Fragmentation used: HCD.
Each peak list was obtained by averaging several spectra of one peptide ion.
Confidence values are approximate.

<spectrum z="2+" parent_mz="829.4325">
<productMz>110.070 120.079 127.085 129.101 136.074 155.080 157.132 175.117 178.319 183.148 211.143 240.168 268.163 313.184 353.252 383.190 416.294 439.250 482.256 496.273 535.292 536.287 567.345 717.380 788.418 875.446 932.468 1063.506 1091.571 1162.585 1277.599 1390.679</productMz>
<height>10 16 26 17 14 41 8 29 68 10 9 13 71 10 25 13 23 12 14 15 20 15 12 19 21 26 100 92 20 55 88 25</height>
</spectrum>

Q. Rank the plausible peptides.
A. GPLIDVMGSAGEDLKR
Confidence: near certain, 99%

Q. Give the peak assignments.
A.
| m/z | ion |
|---|---|
| 127.085 | a2 |
| 155.080 | b2 |
| 175.117 | y1 |
| 183.148 | PL-CO internal |
| 211.143 | PL internal |
| 240.168 | a3 |
| 268.163 | b3 |
| 416.294 | y3 |
| 439.250 | PLID internal |
| 496.273 | b5 |
| 717.380 | y6 |
| 788.418 | y7 |
| 875.446 | y8 |
| 932.468 | y9 |
| 1063.506 | y10 |
| 1162.585 | y11 |
| 1277.599 | y12 |
| 1390.679 | y13 |

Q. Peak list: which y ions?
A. y1, y3, y6, y7, y8, y9, y10, y11, y12 and y13.

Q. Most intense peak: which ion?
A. m/z 932.468 corresponds to y9, i.e. the last 9 residues (GSAGEDLKR), charge 1+.

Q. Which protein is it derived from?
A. Alanine--tRNA ligase (alaS, P00957), residues 336 to 351.